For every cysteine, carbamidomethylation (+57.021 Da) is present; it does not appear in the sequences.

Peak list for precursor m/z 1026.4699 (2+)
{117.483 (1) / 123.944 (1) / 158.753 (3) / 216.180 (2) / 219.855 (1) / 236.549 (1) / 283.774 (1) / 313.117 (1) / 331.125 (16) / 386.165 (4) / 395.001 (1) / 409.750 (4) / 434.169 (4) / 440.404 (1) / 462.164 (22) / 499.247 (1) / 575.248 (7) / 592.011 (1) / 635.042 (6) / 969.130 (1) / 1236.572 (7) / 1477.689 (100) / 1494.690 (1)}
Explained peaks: 331.125 [b3] | 434.169 [a4] | 462.164 [b4] | 575.248 [b5] | 1236.572 [y12] | 1477.689 [y15]
Assignment: DTNMIPGSPGSTELEGGFSR
ID confidence: weak
Measured neutral mass: 2050.925 Da

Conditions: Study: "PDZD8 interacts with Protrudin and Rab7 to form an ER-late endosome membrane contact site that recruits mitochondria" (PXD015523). The sample is from Homo sapiens. DSP-crosslinked HCT116 lysates; antibody pull-down on protein G magnetic beads, on-column trypsin digestion, C18 StageTips; 50 cm PepMap column, 140 min gradient, Q Exactive Plus, data-dependent top-10 HCD; MaxQuant/Andromeda peak lists. Conditions of this sample: strain: HCT116; material: cells; treatment: DSP crosslinking; extract: immunoprecipitation, on-bead tryptic digest. Protease: trypsin. Spectra were acquired on Q Exactive Plus. Fragment m/z values are singly charged equivalents where a charge could be assigned, and as recorded otherwise.